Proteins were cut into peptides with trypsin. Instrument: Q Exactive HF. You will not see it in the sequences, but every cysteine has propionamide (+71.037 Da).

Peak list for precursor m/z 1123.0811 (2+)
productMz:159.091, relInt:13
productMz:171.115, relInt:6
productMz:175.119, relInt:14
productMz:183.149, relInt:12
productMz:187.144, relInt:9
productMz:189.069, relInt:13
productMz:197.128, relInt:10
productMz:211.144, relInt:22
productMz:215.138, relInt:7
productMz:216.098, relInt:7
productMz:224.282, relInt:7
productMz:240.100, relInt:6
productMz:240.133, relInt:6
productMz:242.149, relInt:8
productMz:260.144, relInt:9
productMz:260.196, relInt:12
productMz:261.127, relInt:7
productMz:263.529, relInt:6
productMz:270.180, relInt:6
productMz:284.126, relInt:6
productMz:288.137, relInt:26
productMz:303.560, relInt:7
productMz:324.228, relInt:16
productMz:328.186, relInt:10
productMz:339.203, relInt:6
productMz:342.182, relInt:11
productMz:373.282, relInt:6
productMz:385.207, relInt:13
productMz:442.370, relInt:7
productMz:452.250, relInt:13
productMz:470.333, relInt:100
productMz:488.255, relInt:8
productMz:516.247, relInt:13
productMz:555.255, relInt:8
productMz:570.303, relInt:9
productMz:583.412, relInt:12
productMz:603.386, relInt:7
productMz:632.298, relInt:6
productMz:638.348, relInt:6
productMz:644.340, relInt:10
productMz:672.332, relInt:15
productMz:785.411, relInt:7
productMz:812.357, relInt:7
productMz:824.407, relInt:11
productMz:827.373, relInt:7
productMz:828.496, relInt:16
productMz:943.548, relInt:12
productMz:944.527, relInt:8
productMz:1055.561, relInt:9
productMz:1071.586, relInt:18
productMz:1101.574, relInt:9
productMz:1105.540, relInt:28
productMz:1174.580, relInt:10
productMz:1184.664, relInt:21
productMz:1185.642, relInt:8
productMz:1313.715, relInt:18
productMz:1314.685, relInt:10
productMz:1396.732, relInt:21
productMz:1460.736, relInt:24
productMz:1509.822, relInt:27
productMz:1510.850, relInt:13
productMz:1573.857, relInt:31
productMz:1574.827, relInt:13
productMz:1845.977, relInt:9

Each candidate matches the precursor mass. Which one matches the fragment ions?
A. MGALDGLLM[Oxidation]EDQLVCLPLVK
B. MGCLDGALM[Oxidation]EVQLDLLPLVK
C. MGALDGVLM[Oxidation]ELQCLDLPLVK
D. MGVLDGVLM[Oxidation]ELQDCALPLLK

D fits best. Matched b and y ions by option: 1 for A, 1 for B, 1 for C and 16 for D.

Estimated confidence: 99%
Annotated peaks: 470.333 y(4), 1573.857 y(13), 1509.822 y(13)-CH4SO, 288.137 b(3), 1460.736 y(12), 211.144 int LP, 1184.664 y(10), 1313.715 y(11), 1071.586 y(9), 324.228 int LPL, 828.496 y(7), 672.332 b(7), 516.247 b(5), 189.069 b(2), 385.207 int GVLD, 260.196 y(2), 183.149 int LP-CO, 583.412 y(5), 328.186 int VLD, 1174.580 b(11), 644.340 a(7), 260.144 a(3), 242.149 int LQ, 488.255 a(5), 555.255 b(6)-H2O, 261.127 int LM[Oxidation], 785.411 b(8), 270.180 int GVL, 373.282 y(3)